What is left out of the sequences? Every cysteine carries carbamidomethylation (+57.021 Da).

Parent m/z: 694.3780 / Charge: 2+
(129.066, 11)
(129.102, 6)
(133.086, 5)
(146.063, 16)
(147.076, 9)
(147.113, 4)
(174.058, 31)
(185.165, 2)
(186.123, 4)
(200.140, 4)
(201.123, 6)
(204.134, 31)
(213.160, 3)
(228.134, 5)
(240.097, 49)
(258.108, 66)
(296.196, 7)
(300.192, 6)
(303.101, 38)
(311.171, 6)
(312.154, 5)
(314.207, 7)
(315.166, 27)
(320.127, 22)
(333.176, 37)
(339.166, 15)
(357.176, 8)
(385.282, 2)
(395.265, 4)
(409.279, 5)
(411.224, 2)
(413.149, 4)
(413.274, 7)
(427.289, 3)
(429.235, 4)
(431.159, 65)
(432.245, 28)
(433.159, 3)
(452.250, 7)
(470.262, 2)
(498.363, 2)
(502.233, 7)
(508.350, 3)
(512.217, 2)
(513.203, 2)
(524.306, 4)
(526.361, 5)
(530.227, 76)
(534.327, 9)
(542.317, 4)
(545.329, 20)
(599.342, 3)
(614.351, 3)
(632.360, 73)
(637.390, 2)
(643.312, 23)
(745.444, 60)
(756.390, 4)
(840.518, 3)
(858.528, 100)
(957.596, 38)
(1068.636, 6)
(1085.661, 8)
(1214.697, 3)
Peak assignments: y8 858.528; b4 530.227; y6 632.360; internal-EQ 258.108; b3 431.159; y7 745.444; internal-EQ-H2O 240.097; y9 957.596; b2 303.101; y3 333.176; b1 174.058; y2 204.134; y4 432.245; y3-H2O 315.166; b5 643.312; y5 545.329; a1 146.063; internal-EQV-H2O 339.166; y10-H2O++ 534.327; y10 1085.661; internal-EQV 357.176; a4 502.233; internal-LLS-H2O 296.196; internal-LLS 314.207; internal-VLLS 413.274; y1-H2O 129.102; internal-LS 201.123; internal-SLV 300.192; y10-NH3 1068.636; internal-QV 228.134; b3-H2O 413.149; y1 147.113; internal-QV-CO 200.140; b6 756.390; y2-H2O 186.123; internal-SLVE 429.235; y11 1214.697; y6-H2O 614.351; internal-VL 213.160; y8-H2O 840.518; y11-NH3++ 599.342; internal-LLSL 427.289; b4-H2O 512.217; internal-VL-CO 185.165; internal-EQVL 470.262; b4-NH3 513.203
What it could be:
* [+42.0106]-MEQVLLSLVEGK: 99%
Modifications: acetylation on the N-terminus; Precursor mass error: -1.0 ppm; From protein: NCK-interacting protein with SH3 domain (NCKIPSD, Q9NZQ3); Residues: 353-364; Measured neutral mass: 1386.741 Da; Stretches of unproven order: none

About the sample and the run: Derived from Homo sapiens. Fragmentation by HCD.